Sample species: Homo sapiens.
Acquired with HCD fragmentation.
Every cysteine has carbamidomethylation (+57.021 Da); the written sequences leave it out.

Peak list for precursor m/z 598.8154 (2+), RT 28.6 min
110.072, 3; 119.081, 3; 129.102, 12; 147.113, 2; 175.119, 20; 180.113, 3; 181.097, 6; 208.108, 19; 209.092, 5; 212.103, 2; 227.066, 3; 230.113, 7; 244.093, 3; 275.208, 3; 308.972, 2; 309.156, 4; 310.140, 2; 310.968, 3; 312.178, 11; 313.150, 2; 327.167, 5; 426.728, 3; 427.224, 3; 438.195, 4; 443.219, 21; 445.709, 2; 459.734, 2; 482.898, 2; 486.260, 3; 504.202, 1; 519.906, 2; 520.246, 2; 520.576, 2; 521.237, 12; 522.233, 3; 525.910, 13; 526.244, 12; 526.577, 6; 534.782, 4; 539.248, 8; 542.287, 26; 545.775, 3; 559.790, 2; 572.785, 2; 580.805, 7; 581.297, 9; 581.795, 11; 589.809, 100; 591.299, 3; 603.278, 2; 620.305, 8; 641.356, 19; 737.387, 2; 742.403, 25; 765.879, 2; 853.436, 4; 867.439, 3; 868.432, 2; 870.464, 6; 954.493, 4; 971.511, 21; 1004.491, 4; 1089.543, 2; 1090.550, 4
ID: QPTQTVVMHR (confidence 0.99)
Modifications: none | Share of listed intensity explained: 68% | Bonds covered: 9 of 9 | Residues whose order the peaks leave open: none
Peak labels: {"110.072": "imm(H)", "175.119": "y(1)", "208.108": "b(2)-H2O", "209.092": "b(2)-NH3", "212.103": "TQ-H2O internal", "230.113": "TQ internal", "309.156": "b(3)-H2O", "310.140": "b(3)-NH3", "312.178": "y(2)", "327.167": "b(3)", "426.728": "y(7)-H2O^2", "427.224": "y(7)-NH3^2", "438.195": "b(4)-NH3", "443.219": "y(3)", "486.260": "y(8)^2", "534.782": "y(9)^2", "539.248": "b(5)-NH3", "542.287": "y(4)", "589.809": "parent-H2O^2", "641.356": "y(5)", "737.387": "b(7)-NH3", "742.403": "y(6)", "853.436": "y(7)-NH3", "867.439": "b(8)-H2O", "868.432": "b(8)-NH3", "870.464": "y(7)", "954.493": "y(8)-NH3", "971.511": "y(8)", "1004.491": "b(9)-H2O"}